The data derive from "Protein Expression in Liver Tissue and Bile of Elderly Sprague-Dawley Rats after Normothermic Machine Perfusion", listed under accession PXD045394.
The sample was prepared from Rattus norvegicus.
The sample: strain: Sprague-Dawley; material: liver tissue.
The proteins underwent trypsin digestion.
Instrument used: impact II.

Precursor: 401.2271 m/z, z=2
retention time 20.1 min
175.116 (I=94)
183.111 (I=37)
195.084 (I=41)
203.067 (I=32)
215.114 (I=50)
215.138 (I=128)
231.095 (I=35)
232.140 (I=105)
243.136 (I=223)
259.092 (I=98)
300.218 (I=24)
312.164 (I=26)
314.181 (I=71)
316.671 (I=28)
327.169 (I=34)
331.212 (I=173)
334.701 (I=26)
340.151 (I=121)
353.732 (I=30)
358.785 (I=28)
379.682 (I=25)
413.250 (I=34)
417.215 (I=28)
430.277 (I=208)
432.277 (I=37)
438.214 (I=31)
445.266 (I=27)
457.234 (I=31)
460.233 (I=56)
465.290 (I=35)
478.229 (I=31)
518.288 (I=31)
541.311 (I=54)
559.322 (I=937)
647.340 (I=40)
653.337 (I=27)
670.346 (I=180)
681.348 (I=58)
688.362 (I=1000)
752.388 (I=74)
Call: IEEVVGR
Assignment confidence: 99%
Modified residues: none
Calculated mass: 800.4392 Da
What each peak is: 175.116 (y1); 215.114 (y2-NH3); 215.138 (a2); 231.095 (EE-CO internal); 232.140 (y2); 243.136 (b2); 259.092 (EE internal); 314.181 (y3-NH3); 331.212 (y3); 413.250 (y4-NH3); 430.277 (y4); 541.311 (y5-H2O); 559.322 (y5); 670.346 (y6-H2O); 688.362 (y6)